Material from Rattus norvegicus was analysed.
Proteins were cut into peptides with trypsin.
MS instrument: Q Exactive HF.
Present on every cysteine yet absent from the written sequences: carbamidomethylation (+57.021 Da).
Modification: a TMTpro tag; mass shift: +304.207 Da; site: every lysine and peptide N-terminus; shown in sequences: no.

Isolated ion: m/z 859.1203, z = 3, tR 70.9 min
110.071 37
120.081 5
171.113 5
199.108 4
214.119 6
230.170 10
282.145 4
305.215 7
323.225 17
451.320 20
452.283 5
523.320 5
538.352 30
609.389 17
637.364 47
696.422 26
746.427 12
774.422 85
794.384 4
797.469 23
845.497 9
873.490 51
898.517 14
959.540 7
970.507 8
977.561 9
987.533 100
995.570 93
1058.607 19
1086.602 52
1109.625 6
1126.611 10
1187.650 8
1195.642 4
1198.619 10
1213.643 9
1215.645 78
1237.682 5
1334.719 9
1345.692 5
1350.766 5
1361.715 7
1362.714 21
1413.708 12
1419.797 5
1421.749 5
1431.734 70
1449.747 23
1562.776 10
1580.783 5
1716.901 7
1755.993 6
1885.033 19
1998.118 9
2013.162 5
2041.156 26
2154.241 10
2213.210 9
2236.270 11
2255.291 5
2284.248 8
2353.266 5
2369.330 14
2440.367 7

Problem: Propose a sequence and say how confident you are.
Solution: {"FANHVNVEFSMPTTSASK": "firm"}

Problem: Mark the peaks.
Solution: {"110.071": "immonium H", "120.081": "immonium F", "171.113": "internal PT-CO", "199.108": "internal PT", "214.119": "internal VN", "305.215": "cleaved tag", "451.320": "y1", "452.283": "b1", "523.320": "b2", "538.352": "y2", "609.389": "y3", "637.364": "b3", "696.422": "y4", "746.427": "a4", "774.422": "b4", "797.469": "y5", "845.497": "a5", "873.490": "b5", "898.517": "y6", "959.540": "a6", "970.507": "b6-NH3", "977.561": "y7-H2O", "987.533": "b6", "995.570": "y7", "1058.607": "a7", "1086.602": "b7", "1126.611": "y8", "1187.650": "a8", "1195.642": "y9-H2O", "1198.619": "b8-NH3", "1213.643": "y9", "1215.645": "b8", "1334.719": "a9", "1345.692": "b9-NH3", "1362.714": "b9", "1421.749": "a10", "1431.734": "b10-H2O", "1449.747": "b10", "1562.776": "b11-H2O", "1580.783": "b11"}

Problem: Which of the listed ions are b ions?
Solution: b1, b2, b3, b4, b5, b6, b7, b8, b9, b10 and b11.

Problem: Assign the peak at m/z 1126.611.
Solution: m/z 1126.611: y8, the last 8 residues (MPTTSASK), charge 1+.

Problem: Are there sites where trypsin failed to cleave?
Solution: The peptide contains none.

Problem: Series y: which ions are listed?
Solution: y1, y2, y3, y4, y5, y6, y7, y8 and y9.